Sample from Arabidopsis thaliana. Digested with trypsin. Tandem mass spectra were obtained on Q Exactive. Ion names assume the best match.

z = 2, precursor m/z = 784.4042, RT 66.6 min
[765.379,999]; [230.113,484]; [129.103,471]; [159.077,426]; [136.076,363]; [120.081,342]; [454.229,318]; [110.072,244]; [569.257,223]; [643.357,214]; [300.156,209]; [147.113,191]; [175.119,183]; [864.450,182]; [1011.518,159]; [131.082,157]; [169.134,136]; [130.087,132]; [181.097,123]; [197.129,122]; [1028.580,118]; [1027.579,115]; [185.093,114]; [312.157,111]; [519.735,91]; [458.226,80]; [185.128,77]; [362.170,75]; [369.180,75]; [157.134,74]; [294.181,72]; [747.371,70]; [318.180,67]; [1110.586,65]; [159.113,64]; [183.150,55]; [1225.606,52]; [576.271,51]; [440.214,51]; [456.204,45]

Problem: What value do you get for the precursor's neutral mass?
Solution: M = (m/z − 1.00728) × 2 = 1566.794 Da.

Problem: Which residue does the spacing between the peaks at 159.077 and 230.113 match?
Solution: The gap equals 71.036 and corresponds to alanine (A), which has a residue mass of 71.037.

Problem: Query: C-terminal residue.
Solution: K, that is, lysine.

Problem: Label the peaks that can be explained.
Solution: 147.11 [y1], 454.23 [y4], 569.26 [y5], 765.38 [y7], 864.45 [y8], 1011.52 [y9], 1110.59 [y10], 1225.61 [y11], 159.08 [b2], 230.11 [b3], 458.23 [b5], 129.10 [y1-18], 130.09 [y1-17], 747.37 [y7-18], 440.21 [b5-18], 131.08 [a2], 157.13 [AL-28 internal], 169.13 [VP-28 internal], 185.13 [AL internal], 197.13 [VP internal], 300.16 [ALD internal], 312.16 [PVD internal], 362.17 [DVF internal], 369.18 [PVDG internal], 120.08 [immonium F], 136.08 [immonium Y]

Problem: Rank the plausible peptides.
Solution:
1. SAALDVFVPVDGSYK (confidence 99%)